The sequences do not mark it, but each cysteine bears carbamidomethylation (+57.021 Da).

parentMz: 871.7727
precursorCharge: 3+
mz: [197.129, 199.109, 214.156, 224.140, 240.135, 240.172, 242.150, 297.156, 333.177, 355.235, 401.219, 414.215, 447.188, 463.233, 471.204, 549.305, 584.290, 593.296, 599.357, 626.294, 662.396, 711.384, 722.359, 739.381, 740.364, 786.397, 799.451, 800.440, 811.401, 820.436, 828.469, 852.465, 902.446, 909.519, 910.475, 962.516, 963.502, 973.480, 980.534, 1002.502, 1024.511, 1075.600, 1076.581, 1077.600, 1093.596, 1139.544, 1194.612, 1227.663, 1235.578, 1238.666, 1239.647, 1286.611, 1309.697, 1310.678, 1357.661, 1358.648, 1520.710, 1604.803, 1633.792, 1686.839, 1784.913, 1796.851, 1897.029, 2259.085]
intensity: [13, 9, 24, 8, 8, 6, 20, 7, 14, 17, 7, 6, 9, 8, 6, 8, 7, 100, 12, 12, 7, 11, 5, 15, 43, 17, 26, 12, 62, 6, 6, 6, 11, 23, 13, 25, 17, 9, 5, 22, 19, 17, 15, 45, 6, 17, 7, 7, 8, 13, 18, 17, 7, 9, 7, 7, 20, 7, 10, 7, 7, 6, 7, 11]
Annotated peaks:
593.30 y5
811.40 y7
740.36 y6
799.45 b7-H2O
962.52 b8-H2O
214.16 a2
1002.50 b17-NH3++
1520.71 y13
242.15 b2
1024.51 y9
1239.65 b10-NH3
1075.60 b9-H2O
963.50 b8-NH3
355.24 b3
1286.61 y11
1139.54 y10
786.40 b13-H2O++
1076.58 b9-NH3
739.38 int. PDLHYI
333.18 y3
910.48 y8
1238.67 b10-H2O
800.44 b7-NH3
626.29 int. PDLHY
2259.09 y19
1633.79 y14
1310.68 b11-NH3
447.19 int. PYGE
224.14 b2-H2O
549.31 b5-H2O
463.23 int. PDLH
662.40 b6-H2O
1784.91 b15-H2O
1357.66 y12
1686.84 b14-NH3
1309.70 b11-H2O
297.16 y5++
414.22 int. LHY
1093.60 b9
1796.85 y15
980.53 b8
722.36 y6-H2O
Ranked matches:
  QLLPDLHYIYAFDNVAFPYGEK, 99%
Mods: none
Calculated mass: 2612.2951 Da
Mass error: +0.4 ppm
Organism: Enterobacter cloacae
Observed mass: 2612.296 Da

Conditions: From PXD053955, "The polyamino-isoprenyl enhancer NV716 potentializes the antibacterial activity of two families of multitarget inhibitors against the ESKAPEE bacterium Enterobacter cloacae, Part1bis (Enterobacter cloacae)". The biological material was derived from Enterobacter cloacae. Cells treated overnight with probe plus NV716 were bead-lysed, clicked to desthiobiotin-PEG3-azide and enriched on streptavidin. Proteins ran briefly into a NuPAGE gel and were trypsin digested. LC-MS/MS ran on a Q Exactive Plus with HCD, label-free quantification. Conditions of this sample: strain: ATCC 23355; material: cell lysate; extract: streptavidin enrichment of click-labelled proteins. Enzyme: trypsin. MS/MS acquired on Q Exactive Plus. Note that fragments of known charge are reported as if singly charged.